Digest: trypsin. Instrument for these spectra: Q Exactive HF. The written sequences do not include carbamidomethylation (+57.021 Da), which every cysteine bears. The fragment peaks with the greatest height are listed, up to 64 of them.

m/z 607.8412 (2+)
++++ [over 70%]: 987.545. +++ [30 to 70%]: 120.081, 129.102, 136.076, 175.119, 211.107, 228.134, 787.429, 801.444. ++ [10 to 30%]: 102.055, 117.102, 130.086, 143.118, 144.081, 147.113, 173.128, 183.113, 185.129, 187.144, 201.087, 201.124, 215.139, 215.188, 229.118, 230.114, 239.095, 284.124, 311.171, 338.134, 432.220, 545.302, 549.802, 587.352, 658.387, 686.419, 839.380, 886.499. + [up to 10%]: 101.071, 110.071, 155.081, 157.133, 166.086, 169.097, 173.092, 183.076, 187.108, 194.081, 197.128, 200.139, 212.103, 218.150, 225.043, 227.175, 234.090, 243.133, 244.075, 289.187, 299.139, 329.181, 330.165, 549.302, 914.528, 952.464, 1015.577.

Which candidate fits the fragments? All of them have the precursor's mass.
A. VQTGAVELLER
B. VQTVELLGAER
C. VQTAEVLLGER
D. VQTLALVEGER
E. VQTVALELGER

B: VQTVELLGAER. Ion types: b and y; matched: 5 for A, 9 for B, 7 for C, 5 for D and 6 for E.

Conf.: confident, 99%
Peak assignments:
101.071 imm(Q)
102.055 imm(E)
175.119 y1
200.139 a2
211.107 b2-NH3
228.134 b2
311.171 b3-H2O
329.181 b3
330.165 TVE internal
432.220 y4
545.302 y5
549.302 y10-H2O 2+
658.387 y6
787.429 y7
886.499 y8
987.545 y9